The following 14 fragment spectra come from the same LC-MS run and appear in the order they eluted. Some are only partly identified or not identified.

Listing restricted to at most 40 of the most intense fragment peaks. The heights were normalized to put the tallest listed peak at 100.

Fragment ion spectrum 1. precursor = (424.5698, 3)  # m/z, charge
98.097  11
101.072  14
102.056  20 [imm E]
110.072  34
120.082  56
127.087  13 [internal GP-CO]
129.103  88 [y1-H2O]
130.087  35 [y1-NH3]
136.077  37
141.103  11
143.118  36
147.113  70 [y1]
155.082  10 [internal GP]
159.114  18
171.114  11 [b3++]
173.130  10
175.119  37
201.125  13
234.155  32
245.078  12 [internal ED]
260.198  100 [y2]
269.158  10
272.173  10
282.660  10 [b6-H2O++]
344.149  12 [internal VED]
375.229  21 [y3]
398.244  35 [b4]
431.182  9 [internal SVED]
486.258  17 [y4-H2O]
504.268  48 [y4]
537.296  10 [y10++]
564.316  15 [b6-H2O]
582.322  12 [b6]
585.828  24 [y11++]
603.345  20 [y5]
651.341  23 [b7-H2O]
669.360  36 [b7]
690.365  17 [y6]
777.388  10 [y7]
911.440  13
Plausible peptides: {"TPK(+14.02)GPSSVEDIK": 0.85}
PTMs: methylation on K3
Precursor mass error: +8.4 ppm
Share of listed intensity explained: 67%
Backbone bonds with an ion: 11 of 11
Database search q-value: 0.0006
Measured neutral mass: 1270.688 Da

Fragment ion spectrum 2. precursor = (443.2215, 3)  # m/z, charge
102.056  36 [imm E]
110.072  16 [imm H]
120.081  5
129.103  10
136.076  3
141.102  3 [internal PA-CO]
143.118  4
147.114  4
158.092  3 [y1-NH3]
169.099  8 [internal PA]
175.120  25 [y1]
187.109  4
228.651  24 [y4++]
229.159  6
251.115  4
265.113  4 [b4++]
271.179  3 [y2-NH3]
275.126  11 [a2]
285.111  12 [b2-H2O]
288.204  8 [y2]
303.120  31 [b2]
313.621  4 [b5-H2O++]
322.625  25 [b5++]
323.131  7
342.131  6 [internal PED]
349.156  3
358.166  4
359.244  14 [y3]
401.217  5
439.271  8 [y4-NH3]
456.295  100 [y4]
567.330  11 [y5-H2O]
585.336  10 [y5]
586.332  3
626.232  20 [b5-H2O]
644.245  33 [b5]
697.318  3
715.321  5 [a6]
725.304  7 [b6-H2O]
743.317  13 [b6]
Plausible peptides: {"(+27.99)-HHPEDVEPALR": 0.90}
PTMs: formylation on the N-terminus
Precursor mass error: +8.3 ppm
Share of listed intensity explained: 87%
Backbone bonds with an ion: 8 of 10
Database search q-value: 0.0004
Measured neutral mass: 1326.643 Da

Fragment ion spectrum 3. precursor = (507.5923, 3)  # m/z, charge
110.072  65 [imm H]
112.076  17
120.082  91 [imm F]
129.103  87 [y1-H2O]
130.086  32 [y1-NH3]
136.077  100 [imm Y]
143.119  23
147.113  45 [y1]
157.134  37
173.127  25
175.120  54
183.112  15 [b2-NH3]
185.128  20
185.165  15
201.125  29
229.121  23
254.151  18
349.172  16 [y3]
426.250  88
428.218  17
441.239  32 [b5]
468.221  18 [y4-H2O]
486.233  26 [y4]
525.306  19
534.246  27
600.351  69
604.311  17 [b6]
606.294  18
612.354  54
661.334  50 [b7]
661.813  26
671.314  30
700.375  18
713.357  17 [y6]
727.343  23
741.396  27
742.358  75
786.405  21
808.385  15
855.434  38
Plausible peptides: {"K(+14.02)GPSGYGFNLHSDK": 0.85}
PTMs: methylation on K1
Precursor mass error: +8.6 ppm
Share of listed intensity explained: 43%
Backbone bonds with an ion: 7 of 13
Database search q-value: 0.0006
Measured neutral mass: 1519.755 Da

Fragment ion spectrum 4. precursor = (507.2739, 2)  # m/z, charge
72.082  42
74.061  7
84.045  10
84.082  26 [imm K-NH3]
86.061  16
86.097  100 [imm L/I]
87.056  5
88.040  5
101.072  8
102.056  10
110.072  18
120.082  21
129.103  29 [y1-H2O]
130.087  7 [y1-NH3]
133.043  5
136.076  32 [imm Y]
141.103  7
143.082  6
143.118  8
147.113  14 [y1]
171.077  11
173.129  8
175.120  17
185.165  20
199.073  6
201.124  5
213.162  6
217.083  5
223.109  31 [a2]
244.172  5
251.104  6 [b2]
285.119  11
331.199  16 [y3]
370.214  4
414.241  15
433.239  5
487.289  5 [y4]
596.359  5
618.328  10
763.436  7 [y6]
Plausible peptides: {"SYYLK(+27.99)PSK": 0.70}
Measured neutral mass: 1012.533 Da

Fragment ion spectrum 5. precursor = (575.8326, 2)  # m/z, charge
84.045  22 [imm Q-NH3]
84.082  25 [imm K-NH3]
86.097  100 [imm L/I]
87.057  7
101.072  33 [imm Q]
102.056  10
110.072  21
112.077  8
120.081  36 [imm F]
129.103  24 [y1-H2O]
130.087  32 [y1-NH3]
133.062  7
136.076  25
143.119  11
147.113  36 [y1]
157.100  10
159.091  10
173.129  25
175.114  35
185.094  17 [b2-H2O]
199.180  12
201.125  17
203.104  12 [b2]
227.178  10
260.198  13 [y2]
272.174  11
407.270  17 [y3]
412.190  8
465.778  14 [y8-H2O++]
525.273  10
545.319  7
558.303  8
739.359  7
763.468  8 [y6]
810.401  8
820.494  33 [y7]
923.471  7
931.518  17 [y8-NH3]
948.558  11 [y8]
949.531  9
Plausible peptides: {"TTQGSK(+27.99)IFLK": 0.85, "TTQGS(+27.99)KIFLK": 0.05}
The peaks do not settle the modification site.
PTMs: formylation on K6
Precursor mass error: +9.8 ppm
Share of listed intensity explained: 61%
Backbone bonds with an ion: 6 of 9
Measured neutral mass: 1149.651 Da

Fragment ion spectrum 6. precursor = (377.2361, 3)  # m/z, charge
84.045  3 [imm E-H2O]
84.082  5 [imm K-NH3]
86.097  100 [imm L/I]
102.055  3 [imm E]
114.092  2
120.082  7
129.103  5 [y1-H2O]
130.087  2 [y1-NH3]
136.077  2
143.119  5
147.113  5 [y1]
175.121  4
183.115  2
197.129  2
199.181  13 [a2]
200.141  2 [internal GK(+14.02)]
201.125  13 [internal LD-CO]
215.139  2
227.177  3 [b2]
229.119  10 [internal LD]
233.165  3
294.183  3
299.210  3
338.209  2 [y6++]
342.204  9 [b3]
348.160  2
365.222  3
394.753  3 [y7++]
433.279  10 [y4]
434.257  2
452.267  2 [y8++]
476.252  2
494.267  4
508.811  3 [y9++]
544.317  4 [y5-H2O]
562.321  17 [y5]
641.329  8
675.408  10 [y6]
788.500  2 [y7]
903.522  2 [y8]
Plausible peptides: {"ILDLIESGK(+14.02)K": 0.85}
PTMs: methylation on K9
Precursor mass error: +9.8 ppm
Share of listed intensity explained: 80%
Backbone bonds with an ion: 7 of 9
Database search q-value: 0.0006
Measured neutral mass: 1128.686 Da

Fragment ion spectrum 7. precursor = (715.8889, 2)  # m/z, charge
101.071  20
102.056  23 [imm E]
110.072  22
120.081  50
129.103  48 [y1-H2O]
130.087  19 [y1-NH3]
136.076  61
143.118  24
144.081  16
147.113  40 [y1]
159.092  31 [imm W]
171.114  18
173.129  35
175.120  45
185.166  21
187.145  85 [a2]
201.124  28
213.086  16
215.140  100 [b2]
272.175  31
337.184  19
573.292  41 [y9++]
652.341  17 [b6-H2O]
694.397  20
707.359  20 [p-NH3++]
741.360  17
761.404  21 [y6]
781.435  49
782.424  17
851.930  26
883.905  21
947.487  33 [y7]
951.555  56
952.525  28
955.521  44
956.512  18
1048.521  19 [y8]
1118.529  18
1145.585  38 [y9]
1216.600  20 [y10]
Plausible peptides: {"TLAPTWEELSK(+27.99)K": 0.75, "TLAPTWEELS(+27.99)KK": 0.10}
The peaks do not settle the modification site.
Measured neutral mass: 1429.763 Da

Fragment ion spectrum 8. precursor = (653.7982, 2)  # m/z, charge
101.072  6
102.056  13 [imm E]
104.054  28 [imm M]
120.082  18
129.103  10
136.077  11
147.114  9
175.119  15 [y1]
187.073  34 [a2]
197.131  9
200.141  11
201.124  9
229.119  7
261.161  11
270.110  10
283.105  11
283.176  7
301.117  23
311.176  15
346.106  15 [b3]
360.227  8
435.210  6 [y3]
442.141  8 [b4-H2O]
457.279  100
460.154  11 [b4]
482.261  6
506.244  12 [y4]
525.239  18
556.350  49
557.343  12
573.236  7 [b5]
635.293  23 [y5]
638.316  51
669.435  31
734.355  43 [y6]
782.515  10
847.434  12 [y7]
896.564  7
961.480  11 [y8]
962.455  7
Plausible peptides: {"(+27.99)-EGMNIVEAMER": 0.65}
Measured neutral mass: 1305.582 Da

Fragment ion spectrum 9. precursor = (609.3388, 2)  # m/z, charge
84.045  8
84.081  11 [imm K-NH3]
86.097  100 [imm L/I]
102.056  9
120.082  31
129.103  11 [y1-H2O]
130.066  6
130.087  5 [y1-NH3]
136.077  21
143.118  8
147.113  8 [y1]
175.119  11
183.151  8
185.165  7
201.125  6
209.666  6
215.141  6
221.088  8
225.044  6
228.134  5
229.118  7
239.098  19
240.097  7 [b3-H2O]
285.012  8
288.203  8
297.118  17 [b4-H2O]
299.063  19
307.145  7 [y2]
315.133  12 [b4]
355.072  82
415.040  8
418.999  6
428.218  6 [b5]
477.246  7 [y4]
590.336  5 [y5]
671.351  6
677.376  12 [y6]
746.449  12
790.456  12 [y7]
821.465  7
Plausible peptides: {"(+27.99)-AASGLLSIGLC(+57.02)K": 0.85}
PTMs: formylation on the N-terminus and carbamidomethylation on C11
Precursor mass error: +11.9 ppm
Share of listed intensity explained: 40%
Backbone bonds with an ion: 7 of 11
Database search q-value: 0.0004
Measured neutral mass: 1216.663 Da

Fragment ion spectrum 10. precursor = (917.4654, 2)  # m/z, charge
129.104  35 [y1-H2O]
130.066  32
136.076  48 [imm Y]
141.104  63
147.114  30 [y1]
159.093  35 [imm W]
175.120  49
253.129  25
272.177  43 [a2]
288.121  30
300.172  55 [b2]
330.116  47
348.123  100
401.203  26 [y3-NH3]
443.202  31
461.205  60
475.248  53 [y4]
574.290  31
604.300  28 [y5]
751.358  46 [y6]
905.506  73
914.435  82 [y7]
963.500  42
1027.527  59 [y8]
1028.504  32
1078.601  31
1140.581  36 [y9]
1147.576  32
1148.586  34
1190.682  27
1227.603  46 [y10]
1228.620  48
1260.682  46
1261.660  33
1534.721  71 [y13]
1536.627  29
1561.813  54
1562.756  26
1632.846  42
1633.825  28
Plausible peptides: {"LWSGYSLLYFEGQE(+14.02)K": 0.85}
PTMs: methylation on E14
Precursor mass error: +9.7 ppm
Share of listed intensity explained: 40%
Backbone bonds with an ion: 9 of 14
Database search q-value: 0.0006
Measured neutral mass: 1832.916 Da

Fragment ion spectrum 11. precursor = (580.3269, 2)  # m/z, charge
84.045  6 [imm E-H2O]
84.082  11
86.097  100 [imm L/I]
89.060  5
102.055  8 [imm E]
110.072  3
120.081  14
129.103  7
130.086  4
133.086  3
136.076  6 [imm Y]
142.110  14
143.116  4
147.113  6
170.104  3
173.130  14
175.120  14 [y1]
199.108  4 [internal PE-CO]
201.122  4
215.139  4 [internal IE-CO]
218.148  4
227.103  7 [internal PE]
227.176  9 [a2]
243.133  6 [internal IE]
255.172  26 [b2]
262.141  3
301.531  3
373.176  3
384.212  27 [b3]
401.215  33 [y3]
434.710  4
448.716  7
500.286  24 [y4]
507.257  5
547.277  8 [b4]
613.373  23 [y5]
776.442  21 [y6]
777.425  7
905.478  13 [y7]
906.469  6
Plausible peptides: {"(+27.99)-IIEYLVPER": 0.85}
PTMs: formylation on the N-terminus
Precursor mass error: +9.3 ppm
Share of listed intensity explained: 72%
Backbone bonds with an ion: 6 of 8
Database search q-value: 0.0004
Measured neutral mass: 1158.639 Da

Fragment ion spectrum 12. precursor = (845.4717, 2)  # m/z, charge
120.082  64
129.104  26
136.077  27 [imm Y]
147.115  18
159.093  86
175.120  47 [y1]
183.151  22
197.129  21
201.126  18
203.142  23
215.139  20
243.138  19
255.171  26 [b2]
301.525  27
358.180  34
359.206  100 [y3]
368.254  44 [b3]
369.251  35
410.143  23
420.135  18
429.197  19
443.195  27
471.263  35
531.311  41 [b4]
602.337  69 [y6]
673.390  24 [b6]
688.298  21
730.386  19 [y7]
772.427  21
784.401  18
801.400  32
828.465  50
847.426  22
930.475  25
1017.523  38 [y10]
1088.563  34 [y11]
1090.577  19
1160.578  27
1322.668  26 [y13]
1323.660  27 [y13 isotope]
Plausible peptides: {"(+27.99)-LLIYAASSLQSGVPSR": 0.90}
PTMs: formylation on the N-terminus
Precursor mass error: +11.3 ppm
Share of listed intensity explained: 40%
Backbone bonds with an ion: 9 of 15
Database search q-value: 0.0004
Measured neutral mass: 1688.929 Da

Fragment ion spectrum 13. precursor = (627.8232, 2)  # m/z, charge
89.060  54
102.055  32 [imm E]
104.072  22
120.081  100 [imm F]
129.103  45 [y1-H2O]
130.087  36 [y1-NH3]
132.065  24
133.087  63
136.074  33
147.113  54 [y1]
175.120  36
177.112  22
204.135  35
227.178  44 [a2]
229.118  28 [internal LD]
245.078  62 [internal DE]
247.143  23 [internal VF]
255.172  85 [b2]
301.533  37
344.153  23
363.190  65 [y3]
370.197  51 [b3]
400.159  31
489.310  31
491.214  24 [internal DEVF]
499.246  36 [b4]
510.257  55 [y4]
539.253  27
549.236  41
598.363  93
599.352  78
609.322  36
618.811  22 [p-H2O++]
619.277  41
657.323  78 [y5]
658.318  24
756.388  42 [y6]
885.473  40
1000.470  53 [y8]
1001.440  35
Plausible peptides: {"(+27.99)-LLDEVFFSEK": 0.90}
PTMs: formylation on the N-terminus
Precursor mass error: +11.1 ppm
Share of listed intensity explained: 53%
Backbone bonds with an ion: 7 of 9
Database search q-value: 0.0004
Measured neutral mass: 1253.632 Da

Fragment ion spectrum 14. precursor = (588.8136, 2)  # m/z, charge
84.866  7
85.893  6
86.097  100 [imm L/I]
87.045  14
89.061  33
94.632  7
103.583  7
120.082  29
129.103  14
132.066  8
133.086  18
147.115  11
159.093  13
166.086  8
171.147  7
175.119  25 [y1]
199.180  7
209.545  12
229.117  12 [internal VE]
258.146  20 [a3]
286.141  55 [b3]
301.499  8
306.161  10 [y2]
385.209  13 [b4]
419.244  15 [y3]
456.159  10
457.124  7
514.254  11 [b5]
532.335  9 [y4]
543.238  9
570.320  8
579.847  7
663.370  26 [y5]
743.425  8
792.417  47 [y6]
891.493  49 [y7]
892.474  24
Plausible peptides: {"(+27.99)-SAVVEMLIMR": 0.90}
PTMs: formylation on the N-terminus
Precursor mass error: +7.1 ppm
Share of listed intensity explained: 58%
Backbone bonds with an ion: 7 of 9
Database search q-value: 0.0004
Measured neutral mass: 1175.613 Da

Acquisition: Organism of origin: Homo sapiens. Recorded for this sample: material: kidney biopsy, formalin-fixed paraffin-embedded; clinical group: focal segmental glomerulosclerosis (children). Protease: trypsin. Fragmentation: HCD; instrument: Q Exactive HF.